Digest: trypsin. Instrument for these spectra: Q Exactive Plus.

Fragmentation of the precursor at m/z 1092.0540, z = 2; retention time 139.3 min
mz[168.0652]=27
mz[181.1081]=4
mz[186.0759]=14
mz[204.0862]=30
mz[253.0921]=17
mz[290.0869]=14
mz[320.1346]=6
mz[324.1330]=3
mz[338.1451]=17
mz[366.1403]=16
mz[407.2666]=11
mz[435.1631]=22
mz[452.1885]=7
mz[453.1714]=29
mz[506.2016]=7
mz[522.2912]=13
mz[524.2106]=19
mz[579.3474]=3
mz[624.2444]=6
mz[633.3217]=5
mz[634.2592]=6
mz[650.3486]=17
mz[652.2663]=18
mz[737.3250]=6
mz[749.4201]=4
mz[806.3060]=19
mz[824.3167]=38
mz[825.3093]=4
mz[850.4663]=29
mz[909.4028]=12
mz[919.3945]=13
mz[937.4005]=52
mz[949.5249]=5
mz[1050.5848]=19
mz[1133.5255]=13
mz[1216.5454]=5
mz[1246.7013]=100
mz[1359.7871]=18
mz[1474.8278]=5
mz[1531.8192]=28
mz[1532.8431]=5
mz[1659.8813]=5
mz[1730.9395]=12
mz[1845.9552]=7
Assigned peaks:
y3 +FLK: 407.2666
y4 +D: 522.2912
y5 +Q: 650.3486
y6 +V: 749.4201
y7 +T: 850.4663
y8 +V: 949.5249
y9 +T: 1050.5848
y11 +PV: 1246.7013
y12 +I: 1359.7871
y13 +D: 1474.8278
y14 +G: 1531.8192
y15 +Q: 1659.8813
y16 +A: 1730.9395
y17 +D: 1845.9552
b3 +EAH: 338.1451
b4 +D: 453.1714
b5 +A: 524.2106
b6 +Q: 652.2663
b8 +GD: 824.3167
b9 +I: 937.4005
b11 +PV: 1133.5255
y5-NH3: 633.3217
b3-H2O: 320.1346
b4-H2O: 435.1631
b5-H2O: 506.2016
b6-H2O: 634.2592
b8-H2O: 806.3060
b9-H2O: 919.3945
b12-H2O: 1216.5454
a9: 909.4028
int HD: 253.0921
int HDAQ: 452.1885
Likeliest peptide: EAHDAQGDIPVTVTVQDFLK
ID confidence: 0.99
Modified residues: none; Elemental formula: C96H151N25O33; Calculated monoisotopic mass: 2182.0906 Da; Bonds covered: 14 of 19; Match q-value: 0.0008; Measured neutral mass: 2182.093 Da; Cleavage: one end was not made by the enzyme